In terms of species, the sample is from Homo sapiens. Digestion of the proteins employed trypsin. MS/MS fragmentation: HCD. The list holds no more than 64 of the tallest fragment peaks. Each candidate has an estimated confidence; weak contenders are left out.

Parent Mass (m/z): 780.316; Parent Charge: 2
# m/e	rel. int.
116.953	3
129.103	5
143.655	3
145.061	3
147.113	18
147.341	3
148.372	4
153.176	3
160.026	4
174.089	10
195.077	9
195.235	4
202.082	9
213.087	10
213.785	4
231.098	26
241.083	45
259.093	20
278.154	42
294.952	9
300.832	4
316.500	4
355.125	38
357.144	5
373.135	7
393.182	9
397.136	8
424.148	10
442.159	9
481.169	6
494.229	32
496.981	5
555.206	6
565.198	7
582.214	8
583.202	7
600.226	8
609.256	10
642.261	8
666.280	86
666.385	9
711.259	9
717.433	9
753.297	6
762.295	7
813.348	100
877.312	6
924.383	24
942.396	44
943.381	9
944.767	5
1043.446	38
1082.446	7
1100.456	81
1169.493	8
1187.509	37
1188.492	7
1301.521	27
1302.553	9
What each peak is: 147.113 is y1 | 278.154 is y2 | 393.182 is y3 | 494.229 is y4 | 609.256 is y5 | 666.280 is y6 | 813.348 is y7 | 942.396 is y8 | 1043.446 is y9 | 1100.456 is y10 | 1187.509 is y11 | 1301.521 is y12 | 259.093 is b2 | 373.135 is b3 | 129.103 is y1-H2O | 924.383 is y8-H2O | 1082.446 is y10-H2O | 1169.493 is y11-H2O | 642.261 is y12-H2O^2 | 241.083 is b2-H2O | 355.125 is b3-H2O | 442.159 is b4-H2O | 600.226 is b6-H2O | 877.312 is b8-NH3 | 231.098 is a2 | 145.061 is int SG | 174.089 is int NS-CO | 202.082 is int NS
Leading candidate: EENSGTEFGDTDMK
Confidence: very high, 99%
Competing matches: none in contention
Molecular formula: C62H94N16O29S
Monoisotopic mass: 1558.6093 Da
Intensity explained: 79%
Protein: Coiled-coil domain-containing protein 83 (CCDC83, Q8IWF9)
Protein's organism: Homo sapiens
Observed mass: 1558.617 Da
Stretches of unproven order: none